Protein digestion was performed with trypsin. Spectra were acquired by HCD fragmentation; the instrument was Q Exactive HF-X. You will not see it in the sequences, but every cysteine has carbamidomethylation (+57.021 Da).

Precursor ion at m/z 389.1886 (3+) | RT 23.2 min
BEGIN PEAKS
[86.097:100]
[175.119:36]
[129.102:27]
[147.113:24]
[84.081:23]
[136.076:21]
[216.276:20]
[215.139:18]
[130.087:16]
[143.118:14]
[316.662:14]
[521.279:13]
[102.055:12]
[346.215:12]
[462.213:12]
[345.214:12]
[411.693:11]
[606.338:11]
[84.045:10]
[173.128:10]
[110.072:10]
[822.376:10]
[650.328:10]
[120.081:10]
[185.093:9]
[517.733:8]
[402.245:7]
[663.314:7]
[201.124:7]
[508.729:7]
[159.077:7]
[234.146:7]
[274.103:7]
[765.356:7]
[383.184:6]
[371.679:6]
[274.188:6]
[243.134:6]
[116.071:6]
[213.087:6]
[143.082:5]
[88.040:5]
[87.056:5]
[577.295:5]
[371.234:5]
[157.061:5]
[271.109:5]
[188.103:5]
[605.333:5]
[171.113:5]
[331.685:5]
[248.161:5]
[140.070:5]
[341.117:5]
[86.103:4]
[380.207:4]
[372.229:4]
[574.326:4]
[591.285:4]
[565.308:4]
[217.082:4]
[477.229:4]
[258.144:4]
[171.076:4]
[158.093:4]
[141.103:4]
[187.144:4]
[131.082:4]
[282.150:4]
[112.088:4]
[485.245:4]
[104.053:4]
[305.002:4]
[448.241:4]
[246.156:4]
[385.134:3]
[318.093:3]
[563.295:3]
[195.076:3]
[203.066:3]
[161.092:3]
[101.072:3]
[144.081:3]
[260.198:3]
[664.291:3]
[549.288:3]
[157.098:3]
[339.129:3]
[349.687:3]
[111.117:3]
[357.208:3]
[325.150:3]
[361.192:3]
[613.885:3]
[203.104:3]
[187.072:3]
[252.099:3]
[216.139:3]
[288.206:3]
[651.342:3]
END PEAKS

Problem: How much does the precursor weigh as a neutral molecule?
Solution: 1164.544 Da, the result of (m/z minus 1.00728) times 3.

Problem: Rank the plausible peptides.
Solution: IETGDEMSKR
Chance of being right: 0.99

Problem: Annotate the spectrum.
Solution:
- immonium E-H2O, 84.045
- immonium K-NH3, 84.081
- immonium L/I, 86.097
- immonium D, 88.040
- immonium E, 102.055
- immonium M, 104.053
- immonium R-NH3, 112.088
- y1-NH3, 158.093
- y1, 175.119
- a2, 215.139
- b2, 243.134
- internal-TGD, 274.103
- y5-H2O++, 316.662
- y6++, 383.184
- y7++, 411.693
- y8++, 462.213
- y9-H2O++, 517.733
- y4, 521.279
- y5, 650.328
- y6, 765.356
- y7, 822.376